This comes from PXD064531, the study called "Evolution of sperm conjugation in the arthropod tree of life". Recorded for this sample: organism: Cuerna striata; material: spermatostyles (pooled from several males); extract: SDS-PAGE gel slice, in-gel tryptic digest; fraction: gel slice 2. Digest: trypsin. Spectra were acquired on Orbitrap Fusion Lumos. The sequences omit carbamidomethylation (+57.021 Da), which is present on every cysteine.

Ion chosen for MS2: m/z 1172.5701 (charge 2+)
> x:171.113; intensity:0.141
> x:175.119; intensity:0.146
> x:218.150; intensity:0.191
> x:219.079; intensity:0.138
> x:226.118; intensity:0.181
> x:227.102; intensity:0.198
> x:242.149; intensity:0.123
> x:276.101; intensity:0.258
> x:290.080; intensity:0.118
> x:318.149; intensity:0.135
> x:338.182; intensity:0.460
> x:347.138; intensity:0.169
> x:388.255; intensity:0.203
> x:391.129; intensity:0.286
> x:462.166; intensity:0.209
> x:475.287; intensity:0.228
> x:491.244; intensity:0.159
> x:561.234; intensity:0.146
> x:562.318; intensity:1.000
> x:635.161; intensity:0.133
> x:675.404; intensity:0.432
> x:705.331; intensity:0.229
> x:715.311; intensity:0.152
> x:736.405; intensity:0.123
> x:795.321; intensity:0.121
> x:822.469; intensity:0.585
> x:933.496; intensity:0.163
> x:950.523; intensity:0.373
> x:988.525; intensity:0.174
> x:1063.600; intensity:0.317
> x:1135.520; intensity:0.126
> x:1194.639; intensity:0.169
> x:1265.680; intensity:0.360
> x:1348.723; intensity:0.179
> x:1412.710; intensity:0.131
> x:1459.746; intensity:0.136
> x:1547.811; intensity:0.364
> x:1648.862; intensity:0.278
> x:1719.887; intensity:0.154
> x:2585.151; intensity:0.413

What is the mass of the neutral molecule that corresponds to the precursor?
2343.126 Da, i.e. (m/z − 1.00728) × 2.

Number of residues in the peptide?
22 residues in total.

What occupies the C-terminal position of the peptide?
K = lysine.

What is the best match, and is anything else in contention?
VAM[Oxidation]QDATAQM[Oxidation]AMLQFISSGLAK (very high)

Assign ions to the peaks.
171.11 b_2
218.15 y_2
219.08 int AM[Oxidation]
242.15 int LQ
276.10 int M[Oxidation]Q
318.15 b_3
347.14 int AM[Oxidation]Q
388.26 y_4
391.13 int M[Oxidation]QD
462.17 int AM[Oxidation]QD
475.29 y_5
561.23 b_5
562.32 y_6
675.40 y_7
715.31 b_7-H2O
822.47 y_8
933.50 y_9-NH3
950.52 y_9
1063.60 y_10
1194.64 y_11
1265.68 y_12
1348.72 y_13-CH4SO
1412.71 y_13
1547.81 y_15-CH4SO
1648.86 y_16-CH4SO

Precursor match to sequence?
The error is -0.7 ppm relative to the theoretical m/z of 1172.5709.

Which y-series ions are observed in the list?
y2, y4, y5, y6, y7, y8, y9, y10, y11, y12 and y13.

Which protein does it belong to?
Aconitase/3-isopropylmalate dehydratase large subunit alpha/beta/alpha domain-containing protein (g.37027, A0A1B6EQJ4, Cuerna arida), residues 84 to 105.

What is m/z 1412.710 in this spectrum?
Ion y_13 is the peak at m/z 1412.710: the last 13 residues (MAMLQFISSGLAK), charge 1+.